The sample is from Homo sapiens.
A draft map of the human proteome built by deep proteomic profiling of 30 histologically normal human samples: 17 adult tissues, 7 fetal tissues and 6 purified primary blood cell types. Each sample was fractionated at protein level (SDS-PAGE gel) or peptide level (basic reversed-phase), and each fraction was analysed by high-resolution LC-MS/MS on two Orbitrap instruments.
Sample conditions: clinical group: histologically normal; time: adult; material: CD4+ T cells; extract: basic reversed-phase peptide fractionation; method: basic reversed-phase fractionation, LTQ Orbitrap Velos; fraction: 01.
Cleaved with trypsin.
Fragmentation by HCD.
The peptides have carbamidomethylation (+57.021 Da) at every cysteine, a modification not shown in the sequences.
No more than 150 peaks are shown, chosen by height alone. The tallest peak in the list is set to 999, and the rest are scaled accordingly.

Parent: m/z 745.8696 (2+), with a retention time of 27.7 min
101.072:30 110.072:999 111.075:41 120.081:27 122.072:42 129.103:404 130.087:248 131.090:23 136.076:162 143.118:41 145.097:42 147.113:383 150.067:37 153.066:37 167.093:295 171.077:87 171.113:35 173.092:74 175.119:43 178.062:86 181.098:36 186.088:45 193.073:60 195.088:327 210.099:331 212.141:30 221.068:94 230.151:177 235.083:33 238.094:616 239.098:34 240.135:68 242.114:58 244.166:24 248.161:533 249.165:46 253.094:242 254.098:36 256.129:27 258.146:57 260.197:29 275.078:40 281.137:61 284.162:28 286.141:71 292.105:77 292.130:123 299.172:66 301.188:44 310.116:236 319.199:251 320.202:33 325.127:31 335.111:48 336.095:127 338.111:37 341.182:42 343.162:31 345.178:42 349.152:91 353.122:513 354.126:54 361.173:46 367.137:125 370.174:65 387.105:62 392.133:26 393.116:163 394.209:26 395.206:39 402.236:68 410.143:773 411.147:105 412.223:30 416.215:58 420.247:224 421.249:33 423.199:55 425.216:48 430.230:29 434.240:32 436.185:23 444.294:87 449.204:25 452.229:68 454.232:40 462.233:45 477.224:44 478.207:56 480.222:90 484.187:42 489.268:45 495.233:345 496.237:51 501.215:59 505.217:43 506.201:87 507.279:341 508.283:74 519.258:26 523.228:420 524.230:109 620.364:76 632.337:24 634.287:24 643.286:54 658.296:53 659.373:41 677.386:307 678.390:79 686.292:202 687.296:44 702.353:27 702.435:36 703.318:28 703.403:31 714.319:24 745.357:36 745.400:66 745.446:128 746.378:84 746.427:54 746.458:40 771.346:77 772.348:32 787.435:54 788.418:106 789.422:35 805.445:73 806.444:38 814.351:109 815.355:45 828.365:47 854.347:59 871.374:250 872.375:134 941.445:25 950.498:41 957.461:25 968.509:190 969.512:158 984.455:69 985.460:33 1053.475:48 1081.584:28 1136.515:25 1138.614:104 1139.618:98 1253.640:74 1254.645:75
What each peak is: [(147.113, "y1 +K"), (248.161, "y2 +T"), (319.199, "y3 +A"), (420.247, "y4 +T"), (507.279, "y5 +S"), (620.364, "y6 +L"), (677.386, "y7 +G"), (805.445, "y8 +Q"), (968.509, "y9 +Y"), (1081.584, "y10 +L"), (1138.614, "y11 +G"), (1253.640, "y12 +D"), (238.094, "b2 +(+43.01)-GH"), (353.122, "b3 +D"), (410.143, "b4 +G"), (523.228, "b5 +L"), (686.292, "b6 +Y"), (814.351, "b7 +Q"), (871.374, "b8 +G"), (436.185, "b8 2+"), (984.455, "b9 +L"), (129.103, "y1-H2O"), (130.087, "y1-NH3"), (230.151, "y2-H2O"), (301.188, "y3-H2O"), (402.236, "y4-H2O"), (489.268, "y5-H2O"), (659.373, "y7-H2O"), (787.435, "y8-H2O"), (788.418, "y8-NH3"), (950.498, "y9-H2O"), (335.111, "b3-H2O"), (392.133, "b4-H2O"), (505.217, "b5-H2O"), (854.347, "b8-NH3"), (1053.475, "b10-H2O"), (210.099, "a2"), (325.127, "a3"), (495.233, "a5"), (658.296, "a6"), (143.118, "internal-GL-CO"), (145.097, "internal-TA-CO"), (171.113, "internal-GL"), (173.092, "internal-TA"), (186.088, "internal-QG"), (240.135, "internal-GLS-H2O"), (253.094, "internal-HD"), (258.146, "internal-GLS"), (286.141, "internal-DGL"), (292.130, "internal-YQ"), (299.172, "internal-QGL"), (310.116, "internal-HDG"), (349.152, "internal-YQG"), (361.173, "internal-STAT"), (423.199, "internal-HDGL"), (449.204, "internal-DGLY"), (462.233, "internal-GLYQ"), (101.072, "immonium Q"), (110.072, "immonium H"), (136.076, "immonium Y"), (111.075, "immonium H M+1"), (131.090, "y1-NH3 M+1"), (239.098, "b2 M+1"), (249.165, "y2 M+1"), (254.098, "internal-HD M+1"), (320.202, "y3 M+1"), (354.126, "b3 M+1"), (411.147, "b4 M+1"), (421.249, "y4 M+1"), (496.237, "a5 M+1"), (508.283, "y5 M+1"), (524.230, "b5 M+1"), (678.390, "y7 M+1"), (687.296, "b6 M+1"), (789.422, "y8-NH3 M+1"), (806.444, "y8 M+1"), (815.355, "b7 M+1"), (872.375, "b8 M+1"), (969.512, "y9 M+1"), (985.460, "b9 M+1"), (1139.618, "y11 M+1"), (1254.645, "y12 M+1")]
Likeliest peptide: (+43.01)-GHDGLYQGLSTATK (0.99)
Formula: C63H99N19O23
Monoisotopic mass: 1489.7161 Da
Mass error: +5.7 ppm
Matched intensity: 74%
Measured neutral mass: 1489.725 Da
Order not shown by the fragments: G1-H2